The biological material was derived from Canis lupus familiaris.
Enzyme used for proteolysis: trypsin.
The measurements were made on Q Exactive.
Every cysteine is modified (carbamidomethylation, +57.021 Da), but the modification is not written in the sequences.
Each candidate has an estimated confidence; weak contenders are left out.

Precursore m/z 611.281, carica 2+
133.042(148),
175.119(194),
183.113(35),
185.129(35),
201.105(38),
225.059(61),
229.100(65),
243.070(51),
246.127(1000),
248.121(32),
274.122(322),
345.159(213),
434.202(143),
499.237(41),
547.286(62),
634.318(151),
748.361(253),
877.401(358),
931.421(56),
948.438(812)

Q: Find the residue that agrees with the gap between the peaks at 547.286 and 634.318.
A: The gap comes to 87.032. The residue that fits is serine (S), residue mass 87.032.

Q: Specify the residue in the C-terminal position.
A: It is arginine (R).

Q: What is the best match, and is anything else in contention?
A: CLAENSLGSDR - confident, 99%

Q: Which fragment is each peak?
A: 133.042 -> a1, 175.119 -> y1, 185.129 -> internal-LA, 246.127 -> a2, 274.122 -> b2, 345.159 -> b3, 434.202 -> y4, 547.286 -> y5, 634.318 -> y6, 748.361 -> y7, 877.401 -> y8, 931.421 -> y9-NH3, 948.438 -> y9

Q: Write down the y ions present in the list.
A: y1, y4, y5, y6, y7, y8 and y9.

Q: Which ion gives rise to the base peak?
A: m/z 246.127 is a2: the first 2 residues (CL), charge 1+, minus CO.

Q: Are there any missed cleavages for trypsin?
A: No site was missed.